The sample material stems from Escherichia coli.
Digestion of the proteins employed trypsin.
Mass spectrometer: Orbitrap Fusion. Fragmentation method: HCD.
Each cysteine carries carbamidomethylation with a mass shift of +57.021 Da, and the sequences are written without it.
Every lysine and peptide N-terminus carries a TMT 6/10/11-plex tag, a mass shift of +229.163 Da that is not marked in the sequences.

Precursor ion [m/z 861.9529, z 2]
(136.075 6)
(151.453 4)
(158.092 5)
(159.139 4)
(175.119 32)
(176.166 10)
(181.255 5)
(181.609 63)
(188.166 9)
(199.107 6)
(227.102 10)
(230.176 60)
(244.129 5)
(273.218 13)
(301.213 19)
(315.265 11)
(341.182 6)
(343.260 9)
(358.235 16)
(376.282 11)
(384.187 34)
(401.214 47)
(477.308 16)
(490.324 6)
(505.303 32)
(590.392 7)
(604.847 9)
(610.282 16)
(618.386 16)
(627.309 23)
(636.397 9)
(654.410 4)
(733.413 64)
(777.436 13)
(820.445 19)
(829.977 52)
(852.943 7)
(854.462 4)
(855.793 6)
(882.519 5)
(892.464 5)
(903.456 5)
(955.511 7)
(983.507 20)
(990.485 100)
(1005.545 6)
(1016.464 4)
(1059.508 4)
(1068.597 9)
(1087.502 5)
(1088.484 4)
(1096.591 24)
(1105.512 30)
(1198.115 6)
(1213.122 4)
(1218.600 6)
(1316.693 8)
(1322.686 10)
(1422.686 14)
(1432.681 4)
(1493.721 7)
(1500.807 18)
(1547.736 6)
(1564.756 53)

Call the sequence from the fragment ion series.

The precursor ion at m/z 861.9529 carries charge 2+, so its neutral mass is 1721.891 Da.

Take water plus a proton (19.018) as the start and read the y series from the C-terminus:
y1 175.119: +156.101 = R
y3 401.214: +226.095 = possibly E + P
y5 627.309: +226.095 = possibly E + P
y7 903.456: +276.147 = possibly L/I + Y
y8 990.485: +87.029 = S
y9 1105.512: +115.027 = D
y10 1218.600: +113.088 = L/I
y12 1422.686: +204.086 = possibly F + G
Gap from the last y ion to MH+: 300.21 = A with the terminal +229.16

b series read N-terminus first; origin at a proton (1.007):
b 358.235: +357.228 = possibly Q, or A + G, after taking off the terminal +229.16
b 505.303: +147.068 = F
b 618.386: +113.083 = L/I
b 733.413: +115.027 = D
b 820.445: +87.032 = S
b 983.507: +163.062 = Y
b 1096.591: +113.084 = L/I
b 1322.686: +226.095 = possibly E + P
Last b ion to whole peptide (MH+, less water): 382.20 = a stretch of undetermined residues

The complement of y 1422.686 lies 57.02 from b 358.235: G

These steps get as far as AGFLDSYL{226.095}{226.095}R, leaving the gaps open. Mass does not tell L from I, so L stands for either.

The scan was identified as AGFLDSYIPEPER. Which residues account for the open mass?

PE weighs 226.095, for the gap of 226.095.
PE weighs 226.095, for the gap of 226.095.
The whole peptide comes to 1721.883 Da, against 1721.891 measured.

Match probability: 99%
Fragment ions:
* 136.075 = imm Y
* 158.092 = y1-NH3
* 175.119 = y1
* 199.107 = internal PE-CO
* 227.102 = internal PE
* 358.235 = b2
* 384.187 = y3-NH3
* 401.214 = y3
* 477.308 = a3
* 505.303 = b3
* 610.282 = y5-NH3
* 618.386 = b4
* 627.309 = y5
* 733.413 = b5
* 820.445 = b6
* 852.943 = precursor-H2O 2+
* 903.456 = y7
* 955.511 = a7
* 983.507 = b7
* 990.485 = y8
* 1068.597 = a8
* 1087.502 = y9-H2O
* 1088.484 = y9-NH3
* 1096.591 = b8
* 1105.512 = y9
* 1218.600 = y10
* 1322.686 = b10
* 1422.686 = y12